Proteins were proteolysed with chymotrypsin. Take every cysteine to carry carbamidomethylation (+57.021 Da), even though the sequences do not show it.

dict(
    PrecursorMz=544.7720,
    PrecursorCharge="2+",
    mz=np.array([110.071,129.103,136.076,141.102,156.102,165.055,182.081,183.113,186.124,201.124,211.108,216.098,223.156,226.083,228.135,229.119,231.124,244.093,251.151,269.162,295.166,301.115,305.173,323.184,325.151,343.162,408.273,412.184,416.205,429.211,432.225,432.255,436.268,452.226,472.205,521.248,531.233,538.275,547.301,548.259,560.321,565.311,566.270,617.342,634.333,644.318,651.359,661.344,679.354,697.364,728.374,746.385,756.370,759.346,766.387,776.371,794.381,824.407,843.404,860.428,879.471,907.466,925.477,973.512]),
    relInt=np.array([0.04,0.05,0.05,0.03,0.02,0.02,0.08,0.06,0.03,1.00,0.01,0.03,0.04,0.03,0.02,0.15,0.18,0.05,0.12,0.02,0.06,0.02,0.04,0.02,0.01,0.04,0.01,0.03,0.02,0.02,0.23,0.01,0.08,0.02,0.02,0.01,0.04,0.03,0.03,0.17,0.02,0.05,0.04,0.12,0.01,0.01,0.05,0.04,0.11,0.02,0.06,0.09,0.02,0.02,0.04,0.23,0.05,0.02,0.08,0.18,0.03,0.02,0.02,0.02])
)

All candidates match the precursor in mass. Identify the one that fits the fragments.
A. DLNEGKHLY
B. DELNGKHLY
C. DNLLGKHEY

A, namely DLNEGKHLY. Matched b and y ions by option: 13 for A, 9 for B and 5 for C.

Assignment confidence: secure
Fragment annotation: 110.07 is immonium H, 136.08 is immonium Y, 182.08 is y1, 186.12 is int. GK, 201.12 is a2, 211.11 is b2-H2O, 216.10 is int. NE-CO, 223.16 is int. HL-CO, 226.08 is int. NE-H2O, 228.14 is int. LN, 229.12 is b2, 244.09 is int. NE, 251.15 is int. HL, 295.17 is y2, 301.12 is int. NEG, 323.18 is int. GKH, 325.15 is b3-H2O, 343.16 is b3, 429.21 is int. NEGK, 432.23 is y3, 436.27 is int. GKHL, 452.23 is int. EGKH, 472.21 is b4, 560.32 is y4, 617.34 is y5, 728.37 is y6-H2O, 746.39 is y6, 766.39 is a7, 776.37 is b7-H2O, 794.38 is b7, 843.40 is y7-NH3, 860.43 is y7, 879.47 is a8, 907.47 is b8, 973.51 is y8